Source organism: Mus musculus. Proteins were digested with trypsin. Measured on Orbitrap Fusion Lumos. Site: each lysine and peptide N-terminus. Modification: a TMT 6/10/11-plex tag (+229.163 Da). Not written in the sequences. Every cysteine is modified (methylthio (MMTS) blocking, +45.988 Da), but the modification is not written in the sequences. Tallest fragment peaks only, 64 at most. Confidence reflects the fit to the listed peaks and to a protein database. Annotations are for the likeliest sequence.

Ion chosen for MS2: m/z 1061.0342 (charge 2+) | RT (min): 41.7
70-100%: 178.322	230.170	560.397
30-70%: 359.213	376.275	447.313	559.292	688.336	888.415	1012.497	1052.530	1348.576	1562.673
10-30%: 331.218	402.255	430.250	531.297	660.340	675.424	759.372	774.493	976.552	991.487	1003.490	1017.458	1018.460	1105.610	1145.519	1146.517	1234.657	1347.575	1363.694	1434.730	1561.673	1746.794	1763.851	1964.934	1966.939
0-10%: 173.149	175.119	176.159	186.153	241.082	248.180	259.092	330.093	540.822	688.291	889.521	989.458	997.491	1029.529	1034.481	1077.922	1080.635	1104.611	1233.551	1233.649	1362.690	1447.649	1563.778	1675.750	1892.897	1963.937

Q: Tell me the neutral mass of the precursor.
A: 2120.054 Da, calculated as (m/z − 1.00728) × 2.

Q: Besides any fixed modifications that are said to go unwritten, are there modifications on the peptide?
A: Yes. Reportable: deamidation on Q1.

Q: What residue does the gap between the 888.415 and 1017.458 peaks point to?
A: The interval measures 129.043 and matches glutamate (E), residue mass 129.043.

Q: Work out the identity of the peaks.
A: y1 +K at 376.275, y8 at 1104.611, b1 +Q[Deamidated] at 359.213, b2 +A at 430.250, b3 +E at 559.292, b4 +E at 688.336, b5 +A at 759.372, b6 +E at 888.415, b7 +E at 1017.458, b8 +Q at 1145.519, a1 at 331.218, a2 at 402.255, a3 at 531.297, a4 at 660.340, a7 at 989.458, p-NH3^2+ at 1052.530, whole tag at 230.170, b7 M+1 at 1018.460, y8 M+1 at 1105.610, b8 M+1 at 1146.517

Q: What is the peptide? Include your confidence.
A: Q[Deamidated]AEEAEEQANTNLSK
Confidence: 99%

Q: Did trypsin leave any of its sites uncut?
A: None were missed.

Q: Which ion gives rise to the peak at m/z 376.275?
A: For m/z 376.275, the assignment is y1: the last residue (K), charge 1+.